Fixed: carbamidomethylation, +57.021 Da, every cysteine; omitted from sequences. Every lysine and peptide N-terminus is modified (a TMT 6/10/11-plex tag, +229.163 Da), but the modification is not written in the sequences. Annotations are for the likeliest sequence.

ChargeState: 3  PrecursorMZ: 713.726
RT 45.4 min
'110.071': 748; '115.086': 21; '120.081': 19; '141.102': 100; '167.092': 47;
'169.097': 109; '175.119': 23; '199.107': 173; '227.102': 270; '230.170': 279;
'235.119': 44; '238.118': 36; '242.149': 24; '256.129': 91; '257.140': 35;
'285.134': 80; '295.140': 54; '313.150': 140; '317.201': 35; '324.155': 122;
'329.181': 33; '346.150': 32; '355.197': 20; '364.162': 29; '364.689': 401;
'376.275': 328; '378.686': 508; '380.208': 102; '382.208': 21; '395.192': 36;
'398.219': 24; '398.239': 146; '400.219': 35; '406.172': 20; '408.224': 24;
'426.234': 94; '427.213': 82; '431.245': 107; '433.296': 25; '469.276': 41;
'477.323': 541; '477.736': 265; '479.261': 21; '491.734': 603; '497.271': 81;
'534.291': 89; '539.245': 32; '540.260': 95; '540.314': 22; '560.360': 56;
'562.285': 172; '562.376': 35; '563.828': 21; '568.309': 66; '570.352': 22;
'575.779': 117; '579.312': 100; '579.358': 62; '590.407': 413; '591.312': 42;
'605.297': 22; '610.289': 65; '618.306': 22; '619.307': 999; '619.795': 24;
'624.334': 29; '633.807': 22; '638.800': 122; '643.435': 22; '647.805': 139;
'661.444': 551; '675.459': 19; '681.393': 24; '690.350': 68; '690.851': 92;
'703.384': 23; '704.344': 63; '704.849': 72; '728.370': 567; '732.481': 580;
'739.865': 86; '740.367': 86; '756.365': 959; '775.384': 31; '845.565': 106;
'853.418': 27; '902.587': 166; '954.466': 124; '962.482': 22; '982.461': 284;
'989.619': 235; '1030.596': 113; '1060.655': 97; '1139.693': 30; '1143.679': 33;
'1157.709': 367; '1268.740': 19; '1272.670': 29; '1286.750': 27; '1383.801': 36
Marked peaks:
y1+ 376.275
y2+ 477.323
y3+ 590.407
y4+ 661.444
y5+ 732.481
y6+ 845.565
y7+ 902.587
y8+ 989.619
y9+ 1060.655
y10+ 1157.709
y10++ 579.358
y11+ 1286.750
y12+ 1383.801
b1+ 317.201
b2+ 431.245
b3+ 562.285
b4+ 619.307
b5+ 756.365
b5++ 378.686
b6+ 853.418
b6++ 427.213
b7+ 982.461
b7++ 491.734
b8++ 540.260
b9++ 575.779
b11++ 647.805
b12++ 704.344
b13++ 739.865
b14++ 775.384
y4-H2O+ 643.435
y10-H2O+ 1139.693
y10-H2O++ 570.352
y11-H2O+ 1268.740
b10-H2O++ 610.289
b11-H2O++ 638.800
a3+ 534.291
a4+ 591.312
a5+ 728.370
a7+ 954.466
internal PA-CO 141.102
internal PA 169.097
internal PE-CO 199.107
internal PE 227.102
internal HP 235.119
internal PAS-H2O 238.118
internal GLA 242.149
internal PAS 256.129
internal PASG 313.150
internal PEP 324.155
internal ASGL 329.181
internal HPE-H2O 346.150
internal HPE 364.162
internal PEPA 395.192
internal PASGL 426.234
internal PASGLA 497.271
internal PEPASG 539.245
imm(H) 110.071
cleaved tag 230.170
b12++ iso1 704.849
b13++ iso1 740.367
Match: SNMGHPEPASGLAALTK - firm, 99%
Modifications: only the fixed ones
Calculated mass: 2138.1560 Da
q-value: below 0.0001
Protein: Fatty acid synthase (Fasn, P19096)
Residues: 327-343
Neutral mass: 2138.156 Da
Order not fixed by the main ion series: none

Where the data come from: Sample organism: Mus musculus. Experimental condition: strain: C57BL/6N; sex: male and female mixed in TMT set. Digested with trypsin. Mass spectrometer: Orbitrap Exploris 240. Fragmentation method: HCD.